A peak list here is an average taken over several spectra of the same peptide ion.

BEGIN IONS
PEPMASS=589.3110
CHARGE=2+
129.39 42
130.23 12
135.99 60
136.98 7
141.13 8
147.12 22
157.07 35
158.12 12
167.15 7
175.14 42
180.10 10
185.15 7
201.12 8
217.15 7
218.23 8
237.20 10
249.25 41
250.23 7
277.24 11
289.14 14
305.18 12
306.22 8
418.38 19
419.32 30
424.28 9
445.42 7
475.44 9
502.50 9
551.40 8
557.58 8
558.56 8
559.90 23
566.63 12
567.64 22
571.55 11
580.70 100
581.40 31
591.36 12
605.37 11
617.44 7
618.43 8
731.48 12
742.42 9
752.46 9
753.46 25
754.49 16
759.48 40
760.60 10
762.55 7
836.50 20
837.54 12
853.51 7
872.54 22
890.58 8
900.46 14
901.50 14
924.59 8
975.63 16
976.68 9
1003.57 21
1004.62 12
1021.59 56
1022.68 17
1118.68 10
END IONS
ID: RPATFGELMR
How sure: 0.99
Could also be: none found
Modifications: none
Intensity explained: 46%
Bonds covered: 8 of 9
Stretches of unproven order: G6-E7
Annotated peaks: y1 175.14 | y2 306.22 | y3 419.32 | y5 605.37 | y6 752.46 | y7 853.51 | y8 924.59 | y9 1021.59 | b7 759.48 | b8 872.54 | b9 1003.57 | y1-H2O 157.07 | y2-NH3 289.14 | y7-NH3 836.50 | b2-NH3 237.20 | b7-NH3 742.42 | a7 731.48 | b9++ or y9-H2O++ 502.50 | p-H2O++ 580.70 | b7 isotope 760.60 | y7-NH3 isotope 837.54 | b9 isotope 1004.62 | y9 isotope 1022.68

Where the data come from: Species of origin: Zea mays. Precursor fragmentation: HCD. Low-resolution MS/MS; allow 0.5 m/z on fragment masses.